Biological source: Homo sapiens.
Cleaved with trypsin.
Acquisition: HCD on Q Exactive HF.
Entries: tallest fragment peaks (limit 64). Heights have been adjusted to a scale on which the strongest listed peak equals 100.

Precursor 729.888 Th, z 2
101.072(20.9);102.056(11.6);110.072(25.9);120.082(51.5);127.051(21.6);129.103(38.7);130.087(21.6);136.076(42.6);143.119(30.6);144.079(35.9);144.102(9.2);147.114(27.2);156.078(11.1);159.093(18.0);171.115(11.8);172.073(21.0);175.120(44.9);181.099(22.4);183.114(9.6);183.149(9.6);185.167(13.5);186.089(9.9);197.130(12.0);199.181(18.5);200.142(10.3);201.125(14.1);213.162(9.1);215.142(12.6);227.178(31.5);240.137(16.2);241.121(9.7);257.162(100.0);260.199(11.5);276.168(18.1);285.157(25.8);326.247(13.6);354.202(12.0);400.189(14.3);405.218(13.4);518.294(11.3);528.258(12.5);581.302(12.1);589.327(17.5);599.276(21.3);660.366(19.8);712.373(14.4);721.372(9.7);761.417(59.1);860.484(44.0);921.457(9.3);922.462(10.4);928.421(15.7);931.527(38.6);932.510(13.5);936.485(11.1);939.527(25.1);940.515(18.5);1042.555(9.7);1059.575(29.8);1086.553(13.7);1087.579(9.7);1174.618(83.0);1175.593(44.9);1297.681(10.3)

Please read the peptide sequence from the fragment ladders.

Precursor: m/z 729.888; charge: 2+; neutral mass: 1457.761 Da.

We read the y series from the C-terminus, starting from water plus a proton (19.018):
y1 175.120: +156.102 = R
y2 276.168: +101.048 = T
y4 518.294: +242.126 = perhaps E + L/I, or K + N (order unknown)
y5 589.327: +71.033 = A
y6 660.366: +71.039 = A
y7 761.417: +101.051 = T
y8 860.484: +99.067 = V
y9 931.527: +71.043 = A
y10 1059.575: +128.048 = Q
y11 1174.618: +115.043 = D
Spacing between the final y ion and MH+: 284.15 = perhaps Q + R (order unknown)

Here is the b series, read from the N-terminus and starting from a proton (1.007):
b1 172.073: +171.066 = N with the terminal +57.02
b2 285.157: +113.084 = L/I
b3 400.189: +115.032 = D
b5 599.276: +199.087 = perhaps A + Q (order unknown)

Combined: [Carbamidomethyl]-NLDQAVTAA<gap 242.126>TR. These steps give only the mass of each gap. Any L could be I.

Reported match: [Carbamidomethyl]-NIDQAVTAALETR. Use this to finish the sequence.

242.126 = LE (calculated 242.127)
Calculated mass 1457.747 Da; observed 1457.761 Da.

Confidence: 0.90
Marked peaks: 175.120 [y(1)] | 276.168 [y(2)] | 518.294 [y(4)] | 589.327 [y(5)] | 660.366 [y(6)] | 761.417 [y(7)] | 860.484 [y(8)] | 931.527 [y(9)] | 1059.575 [y(10)] | 1174.618 [y(11)] | 172.073 [b(1)] | 285.157 [b(2)] | 400.189 [b(3)] | 599.276 [b(5)] | 1042.555 [y(10)-NH3] | 144.079 [a(1)] | 257.162 [a(2)] | 721.372 [precursor-NH3²⁺] | 143.119 [int(AV-CO)] | 171.115 [int(AV)] | 183.114 [int(VT-H2O)] | 201.125 [int(VT)] | 101.072 [Imm-Q] | 102.056 [Imm-E]